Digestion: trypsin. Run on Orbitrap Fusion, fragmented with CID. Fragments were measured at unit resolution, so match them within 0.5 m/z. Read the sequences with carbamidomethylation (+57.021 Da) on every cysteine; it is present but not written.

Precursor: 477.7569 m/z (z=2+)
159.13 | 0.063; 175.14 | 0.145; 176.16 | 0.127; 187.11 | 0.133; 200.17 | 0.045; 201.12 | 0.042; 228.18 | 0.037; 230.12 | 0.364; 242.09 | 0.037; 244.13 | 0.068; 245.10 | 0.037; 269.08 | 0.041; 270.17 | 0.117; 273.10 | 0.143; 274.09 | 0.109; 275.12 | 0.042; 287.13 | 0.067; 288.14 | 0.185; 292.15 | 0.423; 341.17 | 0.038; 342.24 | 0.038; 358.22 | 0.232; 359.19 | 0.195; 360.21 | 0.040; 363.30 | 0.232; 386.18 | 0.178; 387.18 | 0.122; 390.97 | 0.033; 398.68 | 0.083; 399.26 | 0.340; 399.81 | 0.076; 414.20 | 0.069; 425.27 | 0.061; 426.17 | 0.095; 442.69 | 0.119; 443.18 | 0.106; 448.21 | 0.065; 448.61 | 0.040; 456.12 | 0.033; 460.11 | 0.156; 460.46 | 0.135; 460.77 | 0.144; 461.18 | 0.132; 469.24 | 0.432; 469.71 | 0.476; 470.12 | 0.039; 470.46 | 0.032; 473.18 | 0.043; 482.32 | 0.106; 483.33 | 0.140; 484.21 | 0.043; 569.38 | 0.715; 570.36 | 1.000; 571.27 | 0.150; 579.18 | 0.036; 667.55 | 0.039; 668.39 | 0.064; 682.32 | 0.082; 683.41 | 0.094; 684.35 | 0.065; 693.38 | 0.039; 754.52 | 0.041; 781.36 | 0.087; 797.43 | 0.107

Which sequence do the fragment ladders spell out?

Precursor neutral mass is 953.499 Da (m/z 477.7569, charge state 2+).

y ladder as read from the C-terminus, with water plus a proton (19.018) as the base:
y1 175.14: +156.12 = R
y2 288.14: +113.00 = L/I
y3 425.27: +137.13 = H
y4 482.32: +57.05 = G
y5 569.38: +87.06 = S
y6 682.32: +112.94 = L/I
From the final y ion to the whole peptide (MH+): 272.19 = an unresolved gap

b series, N-terminal end first, starting from the mass of a proton (1.007):
b2 159.13: +158.12 = perhaps A + S, or G + T (order unknown)
b3 273.10: +113.97 = N
b4 386.18: +113.08 = L/I
b5 473.18: +87.00 = S

Result: [158.12 Da]NLSGHLR, incomplete where a mass is shown. L = Leu or Ile.

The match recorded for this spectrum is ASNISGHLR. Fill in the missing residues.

158.12 Da is AS, whose residues add up to 158.069.
The whole peptide comes to 953.504 Da, against 953.499 measured.

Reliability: 0.99
Peak assignments:
175.14,y1 +R
288.14,y2 +L
425.27,y3 +H
482.32,y4 +G
569.38,y5 +S
682.32,y6 +I
398.68,y7^2 +N
159.13,b2 +AS
273.10,b3 +N
386.18,b4 +I
473.18,b5 +S
270.17,y2-H2O
456.12,b5-NH3
358.22,a4
469.71,p-NH3^2